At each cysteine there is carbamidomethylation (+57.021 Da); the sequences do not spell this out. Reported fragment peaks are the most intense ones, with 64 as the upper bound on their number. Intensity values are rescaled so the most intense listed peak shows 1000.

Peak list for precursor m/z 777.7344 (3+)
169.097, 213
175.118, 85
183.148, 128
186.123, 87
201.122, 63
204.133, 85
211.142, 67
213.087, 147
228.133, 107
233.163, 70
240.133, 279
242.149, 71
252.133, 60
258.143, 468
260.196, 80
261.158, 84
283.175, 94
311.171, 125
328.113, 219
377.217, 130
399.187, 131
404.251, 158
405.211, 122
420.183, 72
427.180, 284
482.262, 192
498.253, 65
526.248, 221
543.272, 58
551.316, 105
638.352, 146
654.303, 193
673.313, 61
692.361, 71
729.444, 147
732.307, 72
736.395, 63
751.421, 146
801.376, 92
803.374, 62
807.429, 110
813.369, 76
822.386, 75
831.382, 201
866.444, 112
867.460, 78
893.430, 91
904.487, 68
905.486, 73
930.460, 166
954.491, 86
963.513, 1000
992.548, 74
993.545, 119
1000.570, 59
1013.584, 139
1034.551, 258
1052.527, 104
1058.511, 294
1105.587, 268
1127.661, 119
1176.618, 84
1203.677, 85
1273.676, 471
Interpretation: SGLFPDDVVQPAAAPDLSFSLGK
Probability: 99%
Elemental formula: C106H163N25O34 | Calculated monoisotopic mass: 2330.1794 Da | Matched intensity: 71% | Bonds covered: 15 of 22 | Source protein: Myosin XVB (Myo15b, I7HPW8) | Position in protein: 2477-2499 | Residues whose order the peaks leave open: S1-L3, P5-D7, P15-D16, S20-L21, G22-K23
Annotation:
169.097	int(PA)
186.123	y2-H2O
201.122	int(LS)
204.133	y2
213.087	int(PD)
228.133	int(VQ)
233.163	int(LF-CO)
240.133	b3-H2O
258.143	b3
261.158	int(LF)
311.171	y6-NH3²⁺
328.113	int(PDD)
377.217	a4
404.251	y4
405.211	b4
427.180	int(PDDV)
482.262	y9²⁺
526.248	int(PDDVV)
551.316	y5
638.352	y6
654.303	int(PDDVVQ)
692.361	y14-H2O²⁺
732.307	b7
751.421	y7
813.369	b8-H2O
831.382	b8
930.460	b9
963.513	y9
1034.551	y10
1058.511	b10
1105.587	y11
1176.618	y12
1273.676	y13

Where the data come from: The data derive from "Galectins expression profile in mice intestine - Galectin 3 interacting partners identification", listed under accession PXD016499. The analysed material came from Mus musculus. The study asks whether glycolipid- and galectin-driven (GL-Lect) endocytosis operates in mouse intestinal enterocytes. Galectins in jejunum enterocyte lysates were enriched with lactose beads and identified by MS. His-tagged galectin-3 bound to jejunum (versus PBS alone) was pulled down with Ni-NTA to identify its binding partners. Conditions of this sample: strain: C57BL/6; material: jejunum enterocytes. The protease here was trypsin. Which fragmentation method? HCD.